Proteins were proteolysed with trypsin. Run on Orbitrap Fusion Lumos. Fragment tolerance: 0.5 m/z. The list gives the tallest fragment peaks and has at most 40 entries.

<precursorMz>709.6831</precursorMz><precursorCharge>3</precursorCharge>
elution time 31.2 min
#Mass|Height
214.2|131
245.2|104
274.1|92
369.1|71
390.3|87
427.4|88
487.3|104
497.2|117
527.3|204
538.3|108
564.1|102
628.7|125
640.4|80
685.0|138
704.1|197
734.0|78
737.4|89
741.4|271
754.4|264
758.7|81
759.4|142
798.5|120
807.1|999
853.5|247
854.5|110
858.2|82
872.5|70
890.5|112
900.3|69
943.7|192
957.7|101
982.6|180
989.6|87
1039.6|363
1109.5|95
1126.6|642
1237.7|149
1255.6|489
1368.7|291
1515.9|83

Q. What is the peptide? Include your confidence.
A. QLSGEPFLESGEVNIHNEK (0.99)

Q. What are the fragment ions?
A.
390.3	y3
527.3	y4
640.4	y5
754.4	y6
853.5	y7
427.4	y7²⁺
982.6	y8
1039.6	y9
1126.6	y10
1255.6	y11
1368.7	y12
685.0	y12²⁺
1515.9	y13
758.7	y13²⁺
807.1	y14²⁺
900.3	y16²⁺
943.7	y17²⁺
759.4	b7
872.5	b8
737.4	y6-NH3
1109.5	y10-NH3
1237.7	y11-H2O
369.1	b4-NH3
497.2	b5-H2O
741.4	b7-H2O
214.2	a2
487.3	a5
704.1	precursor-H2O³⁺

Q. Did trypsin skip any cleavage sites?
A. None.